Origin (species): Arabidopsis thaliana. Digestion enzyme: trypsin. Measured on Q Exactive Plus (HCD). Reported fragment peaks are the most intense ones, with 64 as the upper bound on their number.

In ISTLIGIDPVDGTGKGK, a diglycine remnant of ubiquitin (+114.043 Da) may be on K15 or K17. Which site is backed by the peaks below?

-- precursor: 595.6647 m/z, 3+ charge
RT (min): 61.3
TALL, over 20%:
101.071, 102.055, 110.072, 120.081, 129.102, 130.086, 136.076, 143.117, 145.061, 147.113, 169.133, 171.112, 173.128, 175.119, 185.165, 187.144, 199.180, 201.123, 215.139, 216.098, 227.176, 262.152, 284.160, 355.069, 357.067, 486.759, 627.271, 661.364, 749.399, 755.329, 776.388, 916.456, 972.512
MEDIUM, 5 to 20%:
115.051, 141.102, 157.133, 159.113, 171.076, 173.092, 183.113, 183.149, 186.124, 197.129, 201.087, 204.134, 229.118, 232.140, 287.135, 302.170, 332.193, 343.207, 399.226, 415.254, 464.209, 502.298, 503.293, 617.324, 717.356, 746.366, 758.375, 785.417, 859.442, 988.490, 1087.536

y1 at 147.113 and y2 at 204.134 can be explained by K15 but not by K17. The residue carrying it is K15: ISTLIGIDPVDGTGK[GG]GK.

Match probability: 0.99
Peak assignments: int. GTG (216.098), y1-H2O (129.102), y7 (776.388), b2 (201.123), y9²⁺ (486.759), b3-H2O (284.160), y9 (972.512), y6 (661.364), y1 (147.113), a2 (173.128), y1-NH3 (130.086), y4 (503.293), y2 (204.134), b2-H2O (183.113), y10 (1087.536), y7-H2O (758.375), b3 (302.170), b4 (415.254), y2-H2O (186.124), int. IGID (399.226)